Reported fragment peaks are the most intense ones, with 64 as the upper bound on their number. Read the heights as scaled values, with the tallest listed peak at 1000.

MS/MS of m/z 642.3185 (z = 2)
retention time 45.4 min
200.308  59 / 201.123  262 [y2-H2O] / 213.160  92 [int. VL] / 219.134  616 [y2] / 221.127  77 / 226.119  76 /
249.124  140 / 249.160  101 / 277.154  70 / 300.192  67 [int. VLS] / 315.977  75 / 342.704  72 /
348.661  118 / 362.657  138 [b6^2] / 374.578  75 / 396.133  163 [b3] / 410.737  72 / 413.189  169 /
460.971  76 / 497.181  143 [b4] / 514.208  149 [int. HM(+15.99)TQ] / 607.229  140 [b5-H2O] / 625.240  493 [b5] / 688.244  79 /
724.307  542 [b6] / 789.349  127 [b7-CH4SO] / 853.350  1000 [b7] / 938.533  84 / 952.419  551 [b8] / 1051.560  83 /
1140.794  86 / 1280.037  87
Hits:
1) (-17.03)-QHM(+15.99)TQVEVLSL [very strong, 99%]
PTMs: cyclisation to pyroglutamate on the N-terminus and oxidation on M3
Chemical formula: C55H90N14O19S
Precursor mass error: -0.2 ppm
Share of listed intensity explained: 74%
Cleavages seen: 7 of 10
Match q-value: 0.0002
Taxon: Chlorobaculum tepidum
Residues the ladder does not order: Q1-M3, S10-L11

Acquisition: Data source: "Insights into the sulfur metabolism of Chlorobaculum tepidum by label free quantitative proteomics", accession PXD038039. Sample source (organism): Chlorobaculum tepidum TLS. Proteins were cut into peptides with trypsin. The peptide ions were fragmented by HCD.